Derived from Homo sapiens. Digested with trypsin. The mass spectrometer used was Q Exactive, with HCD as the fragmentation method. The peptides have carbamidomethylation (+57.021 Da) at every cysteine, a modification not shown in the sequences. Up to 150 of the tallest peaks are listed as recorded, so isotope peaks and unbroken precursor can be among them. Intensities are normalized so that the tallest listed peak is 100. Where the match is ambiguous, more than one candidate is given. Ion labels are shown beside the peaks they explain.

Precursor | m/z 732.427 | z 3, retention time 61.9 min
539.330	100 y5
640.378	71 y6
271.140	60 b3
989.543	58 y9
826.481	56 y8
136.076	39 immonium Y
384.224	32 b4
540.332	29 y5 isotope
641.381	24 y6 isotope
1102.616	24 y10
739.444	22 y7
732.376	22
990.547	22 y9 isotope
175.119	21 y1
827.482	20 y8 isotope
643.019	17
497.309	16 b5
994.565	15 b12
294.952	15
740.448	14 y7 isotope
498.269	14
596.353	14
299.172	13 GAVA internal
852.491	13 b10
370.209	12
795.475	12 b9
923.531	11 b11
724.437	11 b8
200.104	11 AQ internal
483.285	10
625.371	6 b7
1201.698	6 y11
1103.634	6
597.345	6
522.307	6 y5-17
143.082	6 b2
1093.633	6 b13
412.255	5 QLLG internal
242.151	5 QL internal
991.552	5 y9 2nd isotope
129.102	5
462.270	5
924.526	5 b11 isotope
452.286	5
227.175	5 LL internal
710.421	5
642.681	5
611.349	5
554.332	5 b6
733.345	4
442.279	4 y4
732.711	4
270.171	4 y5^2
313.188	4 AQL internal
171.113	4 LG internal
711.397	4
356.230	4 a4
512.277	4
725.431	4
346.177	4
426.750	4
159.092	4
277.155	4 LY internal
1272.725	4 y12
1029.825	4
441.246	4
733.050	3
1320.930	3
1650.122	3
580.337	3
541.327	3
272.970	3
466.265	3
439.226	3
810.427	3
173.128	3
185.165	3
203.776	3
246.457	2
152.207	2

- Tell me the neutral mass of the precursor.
  First m/z − 1.00728, then × 3: 2194.259 Da.

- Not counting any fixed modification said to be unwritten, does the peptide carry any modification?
  No.

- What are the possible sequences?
  AAQLLGAVAGAAVLYSVTPPAVR, probability 99%

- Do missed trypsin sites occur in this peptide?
  Missed sites: 0.

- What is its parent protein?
  Lens fiber major intrinsic protein (MIP, P30301), residues 91 to 113.